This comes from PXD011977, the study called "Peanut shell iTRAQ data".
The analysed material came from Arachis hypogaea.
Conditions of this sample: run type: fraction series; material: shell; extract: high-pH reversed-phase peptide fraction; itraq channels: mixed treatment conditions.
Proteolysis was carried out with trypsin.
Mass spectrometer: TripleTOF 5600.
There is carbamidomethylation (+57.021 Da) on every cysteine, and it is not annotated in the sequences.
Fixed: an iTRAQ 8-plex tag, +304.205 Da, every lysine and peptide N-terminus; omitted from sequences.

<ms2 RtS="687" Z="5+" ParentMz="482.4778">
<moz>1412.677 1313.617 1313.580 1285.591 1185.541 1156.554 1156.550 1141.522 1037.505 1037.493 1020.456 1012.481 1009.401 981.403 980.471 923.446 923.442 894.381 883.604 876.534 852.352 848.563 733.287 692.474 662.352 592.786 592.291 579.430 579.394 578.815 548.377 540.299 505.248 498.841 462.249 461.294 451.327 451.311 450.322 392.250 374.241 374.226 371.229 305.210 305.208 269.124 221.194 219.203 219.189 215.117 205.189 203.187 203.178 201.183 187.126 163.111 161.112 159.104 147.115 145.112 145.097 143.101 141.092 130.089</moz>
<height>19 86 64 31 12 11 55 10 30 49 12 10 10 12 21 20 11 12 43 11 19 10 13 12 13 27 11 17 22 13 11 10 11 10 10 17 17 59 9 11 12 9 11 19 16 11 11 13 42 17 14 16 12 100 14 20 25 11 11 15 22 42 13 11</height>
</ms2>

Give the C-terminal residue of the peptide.
K, that is, lysine.

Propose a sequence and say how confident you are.
SMREDGGFEVIKK (0.99)

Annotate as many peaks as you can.
451.31 y1, 883.60 y2, 498.84 y3^2, 548.38 y4^2, 392.25 b1, 923.45 b5, 462.25 b5^2, 980.47 b6, 1037.49 b7, 592.79 b8^2, 1313.62 b9, 1412.68 b10, 662.35 b3-17, 1020.46 b7-17, 1285.59 a9, 305.21 whole tag

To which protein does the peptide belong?
Glutamine synthetase (Ahy_A04g021317, A0A445DJX1), residues 316 to 328 (shared; other genes: 1).